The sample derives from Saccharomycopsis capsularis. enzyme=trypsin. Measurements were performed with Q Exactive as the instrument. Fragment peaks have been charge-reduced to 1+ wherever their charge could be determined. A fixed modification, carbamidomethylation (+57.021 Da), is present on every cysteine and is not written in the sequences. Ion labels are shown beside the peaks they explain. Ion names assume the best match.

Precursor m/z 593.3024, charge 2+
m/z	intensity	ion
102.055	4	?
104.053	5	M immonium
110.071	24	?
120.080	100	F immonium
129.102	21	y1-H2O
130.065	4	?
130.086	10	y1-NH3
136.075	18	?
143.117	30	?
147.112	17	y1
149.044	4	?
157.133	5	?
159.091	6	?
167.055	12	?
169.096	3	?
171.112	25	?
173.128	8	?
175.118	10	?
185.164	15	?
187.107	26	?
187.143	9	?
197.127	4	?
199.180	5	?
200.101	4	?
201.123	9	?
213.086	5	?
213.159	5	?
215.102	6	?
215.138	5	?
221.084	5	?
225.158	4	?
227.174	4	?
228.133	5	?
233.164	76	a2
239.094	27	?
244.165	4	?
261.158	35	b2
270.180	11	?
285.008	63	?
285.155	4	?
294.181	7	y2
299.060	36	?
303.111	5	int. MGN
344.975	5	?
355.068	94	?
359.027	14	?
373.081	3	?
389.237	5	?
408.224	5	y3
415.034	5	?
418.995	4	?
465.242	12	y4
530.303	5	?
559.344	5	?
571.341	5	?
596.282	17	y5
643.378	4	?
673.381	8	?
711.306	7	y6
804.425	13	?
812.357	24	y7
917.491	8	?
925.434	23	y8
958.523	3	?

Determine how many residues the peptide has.
The peptide has 10 residues.

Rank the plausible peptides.
* IFLTDMGNFK | high

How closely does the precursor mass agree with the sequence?
The calculated m/z is 593.3023, so the error is +0.2 ppm.